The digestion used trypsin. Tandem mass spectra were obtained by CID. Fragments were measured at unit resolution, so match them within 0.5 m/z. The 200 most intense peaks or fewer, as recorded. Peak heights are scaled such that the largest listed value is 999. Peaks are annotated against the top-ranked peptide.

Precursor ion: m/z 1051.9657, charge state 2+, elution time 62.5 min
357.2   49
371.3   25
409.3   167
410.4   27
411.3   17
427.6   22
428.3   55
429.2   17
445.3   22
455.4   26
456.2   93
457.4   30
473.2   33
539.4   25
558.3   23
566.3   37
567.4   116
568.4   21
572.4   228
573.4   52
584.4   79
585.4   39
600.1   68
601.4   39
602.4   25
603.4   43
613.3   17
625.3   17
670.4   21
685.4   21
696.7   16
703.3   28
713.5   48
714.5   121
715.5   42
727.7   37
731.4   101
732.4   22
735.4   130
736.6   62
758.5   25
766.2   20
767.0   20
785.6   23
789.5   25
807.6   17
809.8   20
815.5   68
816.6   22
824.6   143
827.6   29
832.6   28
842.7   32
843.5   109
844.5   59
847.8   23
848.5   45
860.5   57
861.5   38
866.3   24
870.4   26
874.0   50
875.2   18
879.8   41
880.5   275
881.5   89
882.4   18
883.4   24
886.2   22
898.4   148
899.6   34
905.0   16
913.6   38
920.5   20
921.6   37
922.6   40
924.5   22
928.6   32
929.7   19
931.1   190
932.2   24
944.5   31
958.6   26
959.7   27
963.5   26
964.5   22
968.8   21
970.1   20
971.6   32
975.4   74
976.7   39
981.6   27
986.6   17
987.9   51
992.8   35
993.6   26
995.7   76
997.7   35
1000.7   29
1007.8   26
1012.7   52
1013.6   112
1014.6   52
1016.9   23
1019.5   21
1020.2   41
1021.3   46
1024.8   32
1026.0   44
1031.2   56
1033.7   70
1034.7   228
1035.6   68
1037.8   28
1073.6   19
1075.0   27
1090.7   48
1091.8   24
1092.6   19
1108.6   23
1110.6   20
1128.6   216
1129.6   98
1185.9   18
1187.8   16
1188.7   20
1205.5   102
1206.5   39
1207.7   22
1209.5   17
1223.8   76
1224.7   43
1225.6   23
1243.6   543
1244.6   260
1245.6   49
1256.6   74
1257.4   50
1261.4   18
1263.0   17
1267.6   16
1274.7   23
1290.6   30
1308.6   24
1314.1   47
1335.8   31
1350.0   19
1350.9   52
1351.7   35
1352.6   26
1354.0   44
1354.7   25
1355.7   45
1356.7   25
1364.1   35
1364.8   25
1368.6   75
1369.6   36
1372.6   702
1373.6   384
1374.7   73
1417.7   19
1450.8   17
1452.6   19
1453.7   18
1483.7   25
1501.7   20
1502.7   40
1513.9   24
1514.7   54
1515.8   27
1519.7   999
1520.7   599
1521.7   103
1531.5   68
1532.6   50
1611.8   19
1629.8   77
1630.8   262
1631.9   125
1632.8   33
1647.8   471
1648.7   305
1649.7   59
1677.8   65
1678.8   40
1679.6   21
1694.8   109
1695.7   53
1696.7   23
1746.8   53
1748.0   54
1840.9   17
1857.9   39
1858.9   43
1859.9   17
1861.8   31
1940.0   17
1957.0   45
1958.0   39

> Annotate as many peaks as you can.
357.2	b_3
409.3	y_3
410.4	y_3 isotope
428.3	a_4
456.2	b_4
457.4	b_4 isotope
566.3	b_5-18
567.4	b_5-17
568.4	b_5-17 isotope
572.4	y_4
573.4	y_4 isotope
584.4	b_5
585.4	b_5 isotope
713.5	b_6-18
714.5	b_6-17
715.5	b_6-17 isotope
731.4	b_6
732.4	b_6 isotope
735.4	y_5
736.6	y_5 isotope
824.6	y_12(2+)
843.5	b_7-17
844.5	b_7-17 isotope
860.5	b_7
861.5	b_7 isotope
880.5	y_6-18
881.5	y_6-18 isotope
898.4	y_6
899.6	y_6 isotope
931.1	y_14(2+)
958.6	b_8-17
975.4	b_8
1013.6	y_7
1014.6	y_7 isotope
1110.6	y_8-18
1128.6	y_8
1129.6	y_8 isotope
1205.5	b_10
1206.5	b_10 isotope
1243.6	y_9
1244.6	y_9 isotope
1354.7	y_10-18
1368.6	b_11
1369.6	b_11 isotope
1372.6	y_10
1373.6	y_10 isotope
1501.7	y_11-18
1514.7	b_12-17
1515.8	b_12-17 isotope
1519.7	y_11
1520.7	y_11 isotope
1647.8	y_12
1648.7	y_12 isotope
1677.8	b_13-17
1678.8	b_13-17 isotope
1694.8	b_13
1695.7	b_13 isotope
1746.8	y_13
1748.0	y_13 isotope
1857.9	b_14
1858.9	b_14 isotope

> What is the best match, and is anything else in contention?
IENVQFEDDDYYYYVK (prob. 0.99)

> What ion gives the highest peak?
The peak at m/z 1519.7 is assigned to y_11, which represents the last 11 residues (FEDDDYYYYVK), charge 1+.

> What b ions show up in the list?
b3, b4, b5, b6, b7, b8, b10, b11, b13 and b14.

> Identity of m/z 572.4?
m/z 572.4: y_4, the last 4 residues (YYVK), charge 1+.